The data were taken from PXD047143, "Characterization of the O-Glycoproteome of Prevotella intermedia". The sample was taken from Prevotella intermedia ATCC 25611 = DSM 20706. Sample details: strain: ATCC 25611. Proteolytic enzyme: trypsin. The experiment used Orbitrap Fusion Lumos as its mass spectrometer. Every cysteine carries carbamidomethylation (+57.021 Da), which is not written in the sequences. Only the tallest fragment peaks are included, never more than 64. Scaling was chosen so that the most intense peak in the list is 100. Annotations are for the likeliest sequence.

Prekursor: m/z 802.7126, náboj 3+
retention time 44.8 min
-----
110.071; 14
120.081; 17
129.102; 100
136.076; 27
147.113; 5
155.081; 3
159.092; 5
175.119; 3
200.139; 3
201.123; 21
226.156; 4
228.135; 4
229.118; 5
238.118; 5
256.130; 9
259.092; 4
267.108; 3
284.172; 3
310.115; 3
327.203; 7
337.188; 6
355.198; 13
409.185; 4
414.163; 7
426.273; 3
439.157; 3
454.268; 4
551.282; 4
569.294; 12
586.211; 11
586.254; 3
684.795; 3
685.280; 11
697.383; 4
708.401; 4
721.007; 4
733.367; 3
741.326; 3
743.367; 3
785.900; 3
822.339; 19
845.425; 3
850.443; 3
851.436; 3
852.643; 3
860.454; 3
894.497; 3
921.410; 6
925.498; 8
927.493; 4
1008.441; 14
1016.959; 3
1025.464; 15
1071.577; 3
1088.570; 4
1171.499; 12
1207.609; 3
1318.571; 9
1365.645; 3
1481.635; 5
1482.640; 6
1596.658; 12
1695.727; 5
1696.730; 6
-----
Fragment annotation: 136.076 -> imm. Y, 201.123 -> a2, 822.339 -> y7, 120.081 -> imm. F, 1025.464 -> y18 2+, 1008.441 -> y9, 110.071 -> imm. H, 355.198 -> PGTV internal, 1596.658 -> y13, 1171.499 -> y10, 569.294 -> PGTVVD internal, 586.211 -> y5, 685.280 -> y6, 1318.571 -> y11, 256.130 -> PGT internal, 925.498 -> b9, 414.163 -> y3, 921.410 -> y8, 1482.640 -> y12 iso1, 1696.730 -> y14 iso1, 1481.635 -> y12, 238.118 -> PGT-H2O internal, 229.118 -> b2, 1695.727 -> y14, 409.185 -> HVGD internal, 259.092 -> y2-H2O, 226.156 -> KP internal, 1088.570 -> b10, 454.268 -> b4, 155.081 -> PG internal, 743.367 -> b13 2+, 310.115 -> GDH internal, 439.157 -> GDHE internal, 586.254 -> y10 2+, 267.108 -> HE internal, 741.326 -> y12 2+, 426.273 -> a4
ID: DIKPGTVVDYFYSVHVGDHEE
Reliability: confident
Modified residues: none
Chemical formula: C109H156N26O36
Monoisotopic mass: 2405.1176 Da
Precursor mass error: -0.7 ppm
Backbone bonds with an ion: 14 of 20
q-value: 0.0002
Peptide ends: one end was not made by the enzyme